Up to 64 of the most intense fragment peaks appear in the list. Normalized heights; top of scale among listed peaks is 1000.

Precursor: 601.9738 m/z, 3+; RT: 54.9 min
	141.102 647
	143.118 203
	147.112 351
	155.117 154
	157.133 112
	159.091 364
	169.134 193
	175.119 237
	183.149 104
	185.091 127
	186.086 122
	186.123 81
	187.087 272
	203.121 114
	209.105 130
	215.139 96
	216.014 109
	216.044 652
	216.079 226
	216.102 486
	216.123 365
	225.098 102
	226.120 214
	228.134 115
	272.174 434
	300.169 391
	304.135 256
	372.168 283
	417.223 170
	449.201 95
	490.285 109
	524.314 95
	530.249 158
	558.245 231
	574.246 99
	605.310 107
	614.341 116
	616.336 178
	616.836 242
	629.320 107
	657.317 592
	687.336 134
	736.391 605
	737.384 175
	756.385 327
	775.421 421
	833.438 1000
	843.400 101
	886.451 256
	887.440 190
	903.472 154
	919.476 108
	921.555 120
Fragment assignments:
- 147.112: y1
- 159.091: imm. W
- 372.168: b3
- 417.223: y7++
- 524.314: y4
- 530.249: a4
- 558.245: b4
- 629.320: a5
- 657.317: b5
- 687.336: internal PPDTYL
- 736.391: y6
- 756.385: b6
- 833.438: y7
- 843.400: b7
Call: YAHWVVSQPPDTYLK
Probability: 99%
Alternative assignments: n/a
Molecular formula: C86H122N20O23
Theoretical neutral mass: 1802.8992 Da
Error: +0.2 ppm
Bond coverage: 9 of 14
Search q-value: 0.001
Source protein: Transportin-1 (TNPO1, Q3SYU7)
Position in protein: 473-487
Observed mass: 1802.900 Da
Residues the ladder does not order: Y1-H3, P10-D11, T12-L14

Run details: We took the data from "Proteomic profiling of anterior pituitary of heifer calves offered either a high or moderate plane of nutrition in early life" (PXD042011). Species sampled: Bos taurus. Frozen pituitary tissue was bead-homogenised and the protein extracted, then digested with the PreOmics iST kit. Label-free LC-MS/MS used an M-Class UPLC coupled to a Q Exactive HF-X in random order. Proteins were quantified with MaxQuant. Experimental condition: material: anterior pituitary; time: 21 weeks of age. Peptides were produced with trypsin as the protease. Peptide fragmentation: HCD.